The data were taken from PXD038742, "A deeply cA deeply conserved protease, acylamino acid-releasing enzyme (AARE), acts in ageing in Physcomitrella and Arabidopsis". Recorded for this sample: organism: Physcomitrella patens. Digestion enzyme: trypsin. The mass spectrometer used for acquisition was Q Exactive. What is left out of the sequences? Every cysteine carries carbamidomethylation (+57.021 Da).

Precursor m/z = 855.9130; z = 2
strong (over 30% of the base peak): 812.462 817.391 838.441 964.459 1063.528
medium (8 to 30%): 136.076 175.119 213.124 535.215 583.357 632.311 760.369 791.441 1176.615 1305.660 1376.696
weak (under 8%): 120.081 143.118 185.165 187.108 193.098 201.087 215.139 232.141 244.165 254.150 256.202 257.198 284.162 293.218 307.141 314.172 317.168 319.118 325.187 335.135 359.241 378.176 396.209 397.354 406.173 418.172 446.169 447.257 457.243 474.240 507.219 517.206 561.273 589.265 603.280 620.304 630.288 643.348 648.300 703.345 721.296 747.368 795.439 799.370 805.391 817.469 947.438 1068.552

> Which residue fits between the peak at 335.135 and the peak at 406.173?
The residue matching the gap of 71.038 is alanine (A), residue mass 71.037.

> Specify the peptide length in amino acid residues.
A total of 19 residues.

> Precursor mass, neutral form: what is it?
From (m/z − 1.00728) × 2 we get 1709.811 Da.

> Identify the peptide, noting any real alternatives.
GGGYAEIVFGGAASGNAGR (prob. 0.99)

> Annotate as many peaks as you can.
y11 at 964.459 | y12 at 1063.528 | y10 at 817.391 | y13 at 1176.615 | immonium Y at 136.076 | y14 at 1305.660 | y9 at 760.369 | y1 at 175.119 | b6 at 535.215 | y7 at 632.311 | y15 at 1376.696 | y6 at 561.273 | a4 at 307.141 | immonium F at 120.081 | a7 at 620.304 | y8 at 703.345 | a5 at 378.176 | b6-H2O at 517.206 | a6 at 507.219 | int AE at 201.087 | b7 at 648.300 | b5 at 406.173 | y5 at 474.240 | b7-H2O at 630.288 | b4 at 335.135 | int AEI at 314.172 | b8 at 747.368 | y2 at 232.141 | y11-NH3 at 947.438

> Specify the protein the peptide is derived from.
Rieske domain-containing protein (LOC112283070, A0A2K1KEX8, Physcomitrium patens), residues 203 to 221.

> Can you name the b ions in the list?
b4, b5, b6, b7 and b8.

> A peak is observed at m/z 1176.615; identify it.
The identity of the m/z 1176.615 peak is y13: the last 13 residues (IVFGGAASGNAGR), charge 1+.